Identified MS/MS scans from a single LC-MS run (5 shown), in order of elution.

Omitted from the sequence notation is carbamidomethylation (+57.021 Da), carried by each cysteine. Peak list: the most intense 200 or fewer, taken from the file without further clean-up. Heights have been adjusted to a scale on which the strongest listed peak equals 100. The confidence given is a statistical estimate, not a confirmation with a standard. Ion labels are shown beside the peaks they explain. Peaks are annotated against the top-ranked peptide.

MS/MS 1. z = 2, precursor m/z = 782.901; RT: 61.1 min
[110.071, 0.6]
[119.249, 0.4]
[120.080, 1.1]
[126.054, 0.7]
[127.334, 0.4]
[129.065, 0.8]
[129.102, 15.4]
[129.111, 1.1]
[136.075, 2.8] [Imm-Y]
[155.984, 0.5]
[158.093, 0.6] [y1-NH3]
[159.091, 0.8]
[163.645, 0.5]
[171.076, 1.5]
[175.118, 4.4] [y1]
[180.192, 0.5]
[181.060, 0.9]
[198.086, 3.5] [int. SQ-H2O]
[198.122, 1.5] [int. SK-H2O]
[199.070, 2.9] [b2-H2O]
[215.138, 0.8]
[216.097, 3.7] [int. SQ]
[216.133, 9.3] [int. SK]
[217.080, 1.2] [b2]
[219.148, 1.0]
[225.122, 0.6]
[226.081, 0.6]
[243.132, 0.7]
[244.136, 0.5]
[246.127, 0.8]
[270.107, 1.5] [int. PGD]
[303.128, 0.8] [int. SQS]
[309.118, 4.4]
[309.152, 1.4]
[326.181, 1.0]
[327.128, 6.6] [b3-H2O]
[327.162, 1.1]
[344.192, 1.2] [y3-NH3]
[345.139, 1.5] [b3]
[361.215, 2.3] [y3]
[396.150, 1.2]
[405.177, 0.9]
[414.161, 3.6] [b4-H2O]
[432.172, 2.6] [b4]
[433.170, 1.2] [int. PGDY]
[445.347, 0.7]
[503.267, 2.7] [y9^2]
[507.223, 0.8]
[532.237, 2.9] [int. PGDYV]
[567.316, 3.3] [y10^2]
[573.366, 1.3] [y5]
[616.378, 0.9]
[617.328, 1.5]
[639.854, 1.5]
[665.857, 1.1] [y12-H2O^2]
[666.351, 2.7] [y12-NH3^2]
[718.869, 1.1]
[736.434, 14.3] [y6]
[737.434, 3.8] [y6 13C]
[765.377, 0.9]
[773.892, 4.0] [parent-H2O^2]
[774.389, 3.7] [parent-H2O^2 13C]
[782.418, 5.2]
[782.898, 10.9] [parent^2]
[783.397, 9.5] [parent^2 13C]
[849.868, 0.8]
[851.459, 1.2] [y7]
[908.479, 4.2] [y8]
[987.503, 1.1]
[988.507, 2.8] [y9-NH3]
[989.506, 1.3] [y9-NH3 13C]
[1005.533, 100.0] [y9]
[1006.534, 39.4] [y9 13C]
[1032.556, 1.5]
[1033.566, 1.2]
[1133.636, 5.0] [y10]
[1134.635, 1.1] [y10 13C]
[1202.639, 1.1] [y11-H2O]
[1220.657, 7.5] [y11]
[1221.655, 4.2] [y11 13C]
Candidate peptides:
- ESQSKPGDYVLSVR, 0.99
Formula: C67H109N19O24; Calculated mass: 1563.7893 Da; Explained intensity: 83%; From protein: Tyrosine-protein phosphatase non-receptor type (MEDL_4107, A0A8S3PZ24); Taxon: Mytilus edulis

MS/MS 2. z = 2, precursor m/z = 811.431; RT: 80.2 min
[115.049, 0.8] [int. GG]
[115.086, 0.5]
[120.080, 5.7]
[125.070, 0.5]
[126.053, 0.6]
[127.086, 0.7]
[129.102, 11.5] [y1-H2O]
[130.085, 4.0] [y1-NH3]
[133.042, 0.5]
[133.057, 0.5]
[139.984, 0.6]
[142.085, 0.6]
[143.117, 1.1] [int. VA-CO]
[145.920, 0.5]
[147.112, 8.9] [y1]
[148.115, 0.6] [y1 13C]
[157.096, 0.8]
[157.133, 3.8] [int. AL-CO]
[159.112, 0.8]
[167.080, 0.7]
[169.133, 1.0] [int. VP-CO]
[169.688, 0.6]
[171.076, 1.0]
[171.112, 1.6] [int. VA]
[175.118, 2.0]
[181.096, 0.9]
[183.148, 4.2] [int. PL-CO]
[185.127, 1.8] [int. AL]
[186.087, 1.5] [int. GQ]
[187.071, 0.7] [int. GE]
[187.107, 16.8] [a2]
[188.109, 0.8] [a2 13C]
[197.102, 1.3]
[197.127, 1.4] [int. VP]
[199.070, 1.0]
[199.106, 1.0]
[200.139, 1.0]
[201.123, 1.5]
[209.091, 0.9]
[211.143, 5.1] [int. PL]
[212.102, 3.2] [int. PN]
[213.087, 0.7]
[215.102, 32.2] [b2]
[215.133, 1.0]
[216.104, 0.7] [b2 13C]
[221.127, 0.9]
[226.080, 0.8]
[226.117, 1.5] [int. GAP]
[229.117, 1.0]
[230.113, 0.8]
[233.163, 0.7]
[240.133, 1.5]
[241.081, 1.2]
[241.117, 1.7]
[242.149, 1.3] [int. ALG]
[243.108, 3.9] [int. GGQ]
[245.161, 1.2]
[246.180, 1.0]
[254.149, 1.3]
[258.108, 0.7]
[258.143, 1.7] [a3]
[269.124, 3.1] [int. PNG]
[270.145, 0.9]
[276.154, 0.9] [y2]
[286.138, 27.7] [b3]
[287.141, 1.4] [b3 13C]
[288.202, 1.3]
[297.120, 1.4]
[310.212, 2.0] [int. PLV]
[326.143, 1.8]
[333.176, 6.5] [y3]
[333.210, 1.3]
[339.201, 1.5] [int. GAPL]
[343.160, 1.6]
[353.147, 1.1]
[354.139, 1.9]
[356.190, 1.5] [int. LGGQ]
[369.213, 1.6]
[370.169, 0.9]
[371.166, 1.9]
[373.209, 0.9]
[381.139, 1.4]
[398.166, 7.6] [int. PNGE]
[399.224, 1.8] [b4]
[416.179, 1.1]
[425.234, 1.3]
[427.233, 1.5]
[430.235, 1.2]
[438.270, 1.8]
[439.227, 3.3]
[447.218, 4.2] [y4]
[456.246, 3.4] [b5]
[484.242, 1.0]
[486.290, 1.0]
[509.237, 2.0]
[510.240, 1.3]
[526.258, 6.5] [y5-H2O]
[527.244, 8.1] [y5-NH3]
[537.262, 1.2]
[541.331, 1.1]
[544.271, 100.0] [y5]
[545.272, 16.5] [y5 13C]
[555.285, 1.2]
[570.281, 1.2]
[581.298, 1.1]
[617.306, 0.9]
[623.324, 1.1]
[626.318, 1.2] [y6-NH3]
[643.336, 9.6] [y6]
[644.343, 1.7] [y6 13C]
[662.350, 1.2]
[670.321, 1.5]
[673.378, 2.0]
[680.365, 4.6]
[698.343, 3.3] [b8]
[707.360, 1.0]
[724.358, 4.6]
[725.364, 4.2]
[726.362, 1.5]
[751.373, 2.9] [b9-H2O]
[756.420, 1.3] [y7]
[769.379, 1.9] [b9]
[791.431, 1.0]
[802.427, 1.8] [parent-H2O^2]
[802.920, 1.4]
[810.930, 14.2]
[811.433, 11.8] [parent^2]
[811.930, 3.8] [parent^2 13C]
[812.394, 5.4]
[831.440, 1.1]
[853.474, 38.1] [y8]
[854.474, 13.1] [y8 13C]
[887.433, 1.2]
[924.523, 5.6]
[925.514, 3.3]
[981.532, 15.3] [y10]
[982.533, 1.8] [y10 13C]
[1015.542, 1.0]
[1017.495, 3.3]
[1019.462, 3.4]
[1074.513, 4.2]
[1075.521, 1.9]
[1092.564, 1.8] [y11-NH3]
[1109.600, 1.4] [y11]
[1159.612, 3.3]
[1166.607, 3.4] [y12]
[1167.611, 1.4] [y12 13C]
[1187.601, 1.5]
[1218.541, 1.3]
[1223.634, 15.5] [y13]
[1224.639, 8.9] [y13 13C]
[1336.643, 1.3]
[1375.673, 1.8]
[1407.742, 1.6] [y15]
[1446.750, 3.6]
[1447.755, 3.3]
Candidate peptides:
- DVALGGQGAPLVPNGEK, 0.99
Formula: C70H116N20O24; Calculated mass: 1620.8471 Da; Explained intensity: 73%

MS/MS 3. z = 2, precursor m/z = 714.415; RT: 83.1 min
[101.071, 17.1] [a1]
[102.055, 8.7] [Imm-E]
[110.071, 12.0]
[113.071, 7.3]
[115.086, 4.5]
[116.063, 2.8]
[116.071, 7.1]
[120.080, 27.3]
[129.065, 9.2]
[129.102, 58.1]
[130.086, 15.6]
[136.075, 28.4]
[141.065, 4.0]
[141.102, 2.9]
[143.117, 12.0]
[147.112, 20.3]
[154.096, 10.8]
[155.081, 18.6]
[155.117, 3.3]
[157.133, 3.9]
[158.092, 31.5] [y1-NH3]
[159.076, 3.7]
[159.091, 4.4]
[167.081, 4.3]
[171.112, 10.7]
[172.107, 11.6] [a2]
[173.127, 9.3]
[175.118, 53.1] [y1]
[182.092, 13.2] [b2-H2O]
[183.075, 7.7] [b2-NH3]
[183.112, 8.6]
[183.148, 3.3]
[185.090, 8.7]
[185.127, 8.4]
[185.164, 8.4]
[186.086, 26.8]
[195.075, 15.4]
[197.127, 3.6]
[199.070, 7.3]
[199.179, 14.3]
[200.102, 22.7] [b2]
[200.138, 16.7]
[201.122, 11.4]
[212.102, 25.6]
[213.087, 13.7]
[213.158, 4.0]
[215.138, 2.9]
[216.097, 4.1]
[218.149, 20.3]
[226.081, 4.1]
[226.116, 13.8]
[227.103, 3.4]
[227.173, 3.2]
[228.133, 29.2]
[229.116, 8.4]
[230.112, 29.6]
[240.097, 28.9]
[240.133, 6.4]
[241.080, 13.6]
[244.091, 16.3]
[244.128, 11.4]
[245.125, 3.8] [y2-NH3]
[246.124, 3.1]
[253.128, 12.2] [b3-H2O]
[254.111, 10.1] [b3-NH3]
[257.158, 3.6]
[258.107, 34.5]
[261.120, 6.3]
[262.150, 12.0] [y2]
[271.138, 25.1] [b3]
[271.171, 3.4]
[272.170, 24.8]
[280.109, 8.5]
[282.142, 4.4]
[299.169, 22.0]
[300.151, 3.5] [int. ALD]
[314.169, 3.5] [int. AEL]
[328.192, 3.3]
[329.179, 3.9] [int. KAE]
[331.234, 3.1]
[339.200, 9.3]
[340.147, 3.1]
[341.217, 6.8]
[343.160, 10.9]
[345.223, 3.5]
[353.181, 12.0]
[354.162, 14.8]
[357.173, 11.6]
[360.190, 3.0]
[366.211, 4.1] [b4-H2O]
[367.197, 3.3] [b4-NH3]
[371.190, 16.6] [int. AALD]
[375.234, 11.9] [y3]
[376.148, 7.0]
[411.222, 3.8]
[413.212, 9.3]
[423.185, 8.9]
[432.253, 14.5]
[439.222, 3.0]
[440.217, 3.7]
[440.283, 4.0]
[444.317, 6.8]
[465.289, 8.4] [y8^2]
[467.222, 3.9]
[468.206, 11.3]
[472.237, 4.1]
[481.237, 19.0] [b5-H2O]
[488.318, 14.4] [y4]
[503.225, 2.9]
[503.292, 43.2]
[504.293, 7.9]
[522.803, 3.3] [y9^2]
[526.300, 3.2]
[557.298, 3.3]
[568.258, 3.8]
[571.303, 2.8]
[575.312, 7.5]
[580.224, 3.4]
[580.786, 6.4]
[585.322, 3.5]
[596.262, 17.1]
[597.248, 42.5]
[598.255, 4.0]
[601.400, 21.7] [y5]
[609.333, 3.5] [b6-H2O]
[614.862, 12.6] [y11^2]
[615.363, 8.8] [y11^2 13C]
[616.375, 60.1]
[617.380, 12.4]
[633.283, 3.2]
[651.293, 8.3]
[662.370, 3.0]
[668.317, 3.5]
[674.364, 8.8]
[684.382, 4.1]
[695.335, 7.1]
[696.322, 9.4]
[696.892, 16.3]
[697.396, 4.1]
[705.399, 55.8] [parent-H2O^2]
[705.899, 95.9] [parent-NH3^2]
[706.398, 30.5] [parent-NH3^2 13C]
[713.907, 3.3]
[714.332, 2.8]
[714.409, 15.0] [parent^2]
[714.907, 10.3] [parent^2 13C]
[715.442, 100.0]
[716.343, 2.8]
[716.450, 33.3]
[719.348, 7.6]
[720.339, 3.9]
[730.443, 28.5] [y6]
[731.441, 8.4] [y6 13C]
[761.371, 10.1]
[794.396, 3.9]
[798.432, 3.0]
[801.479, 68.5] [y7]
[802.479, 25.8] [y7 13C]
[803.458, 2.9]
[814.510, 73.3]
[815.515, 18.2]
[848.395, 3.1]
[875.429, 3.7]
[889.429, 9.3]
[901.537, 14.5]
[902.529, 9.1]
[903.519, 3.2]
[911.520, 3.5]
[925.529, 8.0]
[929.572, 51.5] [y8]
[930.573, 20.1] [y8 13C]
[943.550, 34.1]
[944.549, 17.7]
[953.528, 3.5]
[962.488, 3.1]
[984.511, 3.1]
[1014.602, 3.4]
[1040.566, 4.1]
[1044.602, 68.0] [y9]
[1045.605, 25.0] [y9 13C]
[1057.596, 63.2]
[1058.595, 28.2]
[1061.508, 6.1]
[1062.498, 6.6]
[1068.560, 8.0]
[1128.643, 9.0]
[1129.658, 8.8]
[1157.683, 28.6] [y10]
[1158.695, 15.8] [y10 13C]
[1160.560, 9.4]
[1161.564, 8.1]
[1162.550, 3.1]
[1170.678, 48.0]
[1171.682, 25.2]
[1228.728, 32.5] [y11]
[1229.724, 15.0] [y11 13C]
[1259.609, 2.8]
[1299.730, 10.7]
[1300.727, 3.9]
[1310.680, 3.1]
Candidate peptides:
- QAALDKAELLLSR, 0.99
Formula: C62H110N18O20; Calculated mass: 1426.8144 Da; Explained intensity: 34%

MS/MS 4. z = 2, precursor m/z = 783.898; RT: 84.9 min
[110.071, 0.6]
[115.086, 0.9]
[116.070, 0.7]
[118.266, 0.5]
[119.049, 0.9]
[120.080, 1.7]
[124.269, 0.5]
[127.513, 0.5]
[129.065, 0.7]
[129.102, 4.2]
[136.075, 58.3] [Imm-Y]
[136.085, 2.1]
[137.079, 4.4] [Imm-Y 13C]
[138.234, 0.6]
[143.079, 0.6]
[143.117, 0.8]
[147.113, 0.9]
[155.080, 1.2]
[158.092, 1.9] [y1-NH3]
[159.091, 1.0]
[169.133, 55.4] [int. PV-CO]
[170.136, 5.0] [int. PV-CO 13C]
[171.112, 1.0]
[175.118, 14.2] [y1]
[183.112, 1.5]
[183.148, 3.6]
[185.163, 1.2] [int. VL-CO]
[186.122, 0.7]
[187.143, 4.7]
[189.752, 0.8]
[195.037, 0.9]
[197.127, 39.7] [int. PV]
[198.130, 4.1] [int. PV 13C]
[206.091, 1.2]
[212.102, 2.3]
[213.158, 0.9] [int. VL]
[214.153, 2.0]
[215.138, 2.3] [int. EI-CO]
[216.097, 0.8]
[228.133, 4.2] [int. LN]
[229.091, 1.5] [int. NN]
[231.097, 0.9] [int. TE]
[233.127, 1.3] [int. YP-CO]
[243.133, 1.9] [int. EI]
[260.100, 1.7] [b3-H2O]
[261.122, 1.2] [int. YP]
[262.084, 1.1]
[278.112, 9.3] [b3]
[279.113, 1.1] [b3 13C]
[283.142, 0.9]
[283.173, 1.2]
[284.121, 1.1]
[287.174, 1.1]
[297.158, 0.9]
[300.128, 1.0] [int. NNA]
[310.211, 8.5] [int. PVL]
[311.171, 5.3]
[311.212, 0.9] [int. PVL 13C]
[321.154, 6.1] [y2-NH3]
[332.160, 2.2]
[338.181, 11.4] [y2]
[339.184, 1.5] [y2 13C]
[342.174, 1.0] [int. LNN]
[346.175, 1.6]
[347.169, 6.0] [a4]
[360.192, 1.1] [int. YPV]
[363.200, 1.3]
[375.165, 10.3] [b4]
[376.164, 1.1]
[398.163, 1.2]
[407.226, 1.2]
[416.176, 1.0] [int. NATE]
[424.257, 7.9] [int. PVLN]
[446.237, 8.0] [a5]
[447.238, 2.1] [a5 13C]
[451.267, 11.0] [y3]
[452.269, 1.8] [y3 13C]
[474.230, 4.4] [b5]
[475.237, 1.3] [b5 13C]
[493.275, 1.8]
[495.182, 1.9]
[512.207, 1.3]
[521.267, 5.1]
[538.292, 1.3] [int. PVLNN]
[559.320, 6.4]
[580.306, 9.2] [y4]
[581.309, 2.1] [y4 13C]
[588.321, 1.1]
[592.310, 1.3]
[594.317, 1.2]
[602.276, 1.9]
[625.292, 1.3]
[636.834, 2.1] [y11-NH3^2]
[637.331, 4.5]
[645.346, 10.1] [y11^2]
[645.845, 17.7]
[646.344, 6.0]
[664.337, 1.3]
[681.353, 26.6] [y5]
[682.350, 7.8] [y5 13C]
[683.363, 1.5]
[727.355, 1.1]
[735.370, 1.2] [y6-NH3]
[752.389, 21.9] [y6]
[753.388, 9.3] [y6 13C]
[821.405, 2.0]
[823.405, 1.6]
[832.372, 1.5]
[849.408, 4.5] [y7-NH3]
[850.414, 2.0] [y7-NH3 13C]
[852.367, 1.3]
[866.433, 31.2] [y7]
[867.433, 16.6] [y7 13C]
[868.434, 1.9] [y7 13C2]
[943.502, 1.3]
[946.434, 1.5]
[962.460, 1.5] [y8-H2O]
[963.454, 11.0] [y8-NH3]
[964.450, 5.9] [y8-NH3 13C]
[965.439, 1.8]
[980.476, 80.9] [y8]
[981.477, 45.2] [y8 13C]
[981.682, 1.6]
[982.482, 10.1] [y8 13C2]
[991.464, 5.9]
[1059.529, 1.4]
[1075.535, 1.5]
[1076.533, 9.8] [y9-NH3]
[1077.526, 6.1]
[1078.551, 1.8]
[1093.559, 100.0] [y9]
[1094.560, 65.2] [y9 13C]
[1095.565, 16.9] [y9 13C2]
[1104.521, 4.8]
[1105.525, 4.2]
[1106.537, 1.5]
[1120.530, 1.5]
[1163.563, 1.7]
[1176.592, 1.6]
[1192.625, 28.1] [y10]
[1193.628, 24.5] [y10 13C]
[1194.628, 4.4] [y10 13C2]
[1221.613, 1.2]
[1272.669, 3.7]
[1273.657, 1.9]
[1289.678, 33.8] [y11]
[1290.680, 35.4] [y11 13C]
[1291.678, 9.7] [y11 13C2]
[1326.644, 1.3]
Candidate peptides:
- GGYPVLNNATEIYR, 0.99
Formula: C70H107N19O22; Calculated mass: 1565.7838 Da; Explained intensity: 85%

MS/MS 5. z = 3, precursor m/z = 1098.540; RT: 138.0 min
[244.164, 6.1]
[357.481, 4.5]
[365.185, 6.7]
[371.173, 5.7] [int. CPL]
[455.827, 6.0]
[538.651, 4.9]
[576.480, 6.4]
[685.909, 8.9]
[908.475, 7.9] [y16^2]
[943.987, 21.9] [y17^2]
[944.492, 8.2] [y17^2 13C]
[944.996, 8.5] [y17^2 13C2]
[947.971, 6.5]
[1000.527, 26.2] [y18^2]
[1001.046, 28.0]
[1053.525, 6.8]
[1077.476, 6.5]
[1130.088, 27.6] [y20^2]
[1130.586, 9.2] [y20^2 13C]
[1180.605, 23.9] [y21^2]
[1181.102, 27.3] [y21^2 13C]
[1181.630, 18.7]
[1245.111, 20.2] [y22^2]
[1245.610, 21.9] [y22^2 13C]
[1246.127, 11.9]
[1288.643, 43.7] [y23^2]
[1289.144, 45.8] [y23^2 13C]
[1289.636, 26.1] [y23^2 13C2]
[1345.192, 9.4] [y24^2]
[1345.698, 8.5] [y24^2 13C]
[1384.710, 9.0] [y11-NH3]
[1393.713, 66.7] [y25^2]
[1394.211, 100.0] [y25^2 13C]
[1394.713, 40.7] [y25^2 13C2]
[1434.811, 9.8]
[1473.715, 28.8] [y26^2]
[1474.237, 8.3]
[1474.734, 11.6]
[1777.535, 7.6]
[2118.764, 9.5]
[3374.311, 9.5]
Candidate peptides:
- ISM[Oxidation]CPLSETCVIAGTAGQVLVLQMEREER, 0.90
Formula: C136H233N39O47S4; Calculated mass: 3292.5924 Da; Explained intensity: 77%

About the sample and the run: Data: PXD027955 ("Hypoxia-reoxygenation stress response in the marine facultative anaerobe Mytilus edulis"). The biological material was derived from Mytilus edulis. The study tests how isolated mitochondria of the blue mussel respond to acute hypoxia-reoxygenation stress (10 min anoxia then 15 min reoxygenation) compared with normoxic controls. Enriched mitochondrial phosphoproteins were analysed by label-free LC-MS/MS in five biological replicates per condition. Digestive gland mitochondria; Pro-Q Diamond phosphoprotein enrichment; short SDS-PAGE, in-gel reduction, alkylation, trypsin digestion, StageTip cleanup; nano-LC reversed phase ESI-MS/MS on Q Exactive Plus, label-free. Sample conditions: material: digestive gland mitochondria; extract: phosphoprotein enrichment; treatment: hypoxia-reoxygenation (10 min anoxia, 15 min reoxygenation). Digested with trypsin.